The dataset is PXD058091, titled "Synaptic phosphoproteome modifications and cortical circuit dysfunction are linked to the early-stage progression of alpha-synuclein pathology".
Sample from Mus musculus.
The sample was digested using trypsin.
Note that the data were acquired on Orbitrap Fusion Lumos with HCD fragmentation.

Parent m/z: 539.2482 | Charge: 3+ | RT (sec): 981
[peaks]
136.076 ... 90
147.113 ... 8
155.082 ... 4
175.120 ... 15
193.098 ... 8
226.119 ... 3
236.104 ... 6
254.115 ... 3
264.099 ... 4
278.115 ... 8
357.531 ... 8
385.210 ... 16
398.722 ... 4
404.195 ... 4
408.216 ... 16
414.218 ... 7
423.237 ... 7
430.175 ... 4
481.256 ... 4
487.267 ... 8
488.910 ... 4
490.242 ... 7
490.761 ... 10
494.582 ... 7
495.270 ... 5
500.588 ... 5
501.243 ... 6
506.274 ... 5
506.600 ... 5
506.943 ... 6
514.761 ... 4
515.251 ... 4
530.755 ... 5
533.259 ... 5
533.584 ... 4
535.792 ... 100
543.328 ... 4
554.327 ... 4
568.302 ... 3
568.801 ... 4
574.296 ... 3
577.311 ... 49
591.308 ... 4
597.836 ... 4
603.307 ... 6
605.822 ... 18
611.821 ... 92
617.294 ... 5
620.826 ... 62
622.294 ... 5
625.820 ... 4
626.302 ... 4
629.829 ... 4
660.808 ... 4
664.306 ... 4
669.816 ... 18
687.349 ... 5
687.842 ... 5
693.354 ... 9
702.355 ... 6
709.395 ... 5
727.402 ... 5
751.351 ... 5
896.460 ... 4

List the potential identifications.
GGYST[+79.9663]PQTLANRDR, probability 0.99

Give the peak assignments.
175.120: y1
423.237: y7²⁺
487.267: y8²⁺
535.792: y9²⁺
626.302: y10²⁺
669.816: y11²⁺
751.351: y12²⁺
278.115: b3
577.311: y10-H3PO4²⁺
617.294: y10-H2O²⁺
620.826: y11-H3PO4²⁺
660.808: y11-H2O²⁺
702.355: y12-H3PO4²⁺
226.119: internal-PQ
136.076: imm(Y)

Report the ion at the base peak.
Ion: y9²⁺. m/z: 535.792. Corresponds to the last 9 residues (PQTLANRDR), charge 2+.

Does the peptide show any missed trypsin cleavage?
1; cleavage was missed after R12.